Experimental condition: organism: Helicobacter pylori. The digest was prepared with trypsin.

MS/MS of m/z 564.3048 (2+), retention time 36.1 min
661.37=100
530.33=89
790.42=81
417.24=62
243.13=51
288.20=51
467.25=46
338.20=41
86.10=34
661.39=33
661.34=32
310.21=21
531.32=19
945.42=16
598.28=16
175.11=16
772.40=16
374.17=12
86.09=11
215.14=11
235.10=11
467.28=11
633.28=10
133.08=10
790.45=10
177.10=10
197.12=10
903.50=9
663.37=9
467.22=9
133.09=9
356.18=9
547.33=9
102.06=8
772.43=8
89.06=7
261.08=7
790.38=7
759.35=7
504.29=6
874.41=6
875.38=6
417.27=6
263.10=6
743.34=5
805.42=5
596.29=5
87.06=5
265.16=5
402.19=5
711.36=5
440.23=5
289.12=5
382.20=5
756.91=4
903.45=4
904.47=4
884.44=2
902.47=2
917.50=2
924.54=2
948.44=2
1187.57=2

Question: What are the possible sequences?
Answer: [Gln->pyro-Glu]-QLLEMIEIR (high, 99%)

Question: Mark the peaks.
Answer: 86.10 immonium L/I | 288.20 y2 | 310.21 a3 | 338.20 b3 | 374.17 internal-LEM | 417.24 y3 | 467.25 b4 | 530.33 y4 | 598.28 b5 | 661.37 y5 | 711.36 b6 | 772.40 y6-H2O | 790.42 y6 | 903.50 y7

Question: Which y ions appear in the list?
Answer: y2, y3, y4, y5, y6 and y7.

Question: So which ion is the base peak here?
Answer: Ion y5 is the peak at m/z 661.37: the last 5 residues (MIEIR), charge 1+.

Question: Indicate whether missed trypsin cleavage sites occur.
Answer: Missed cleavages: none.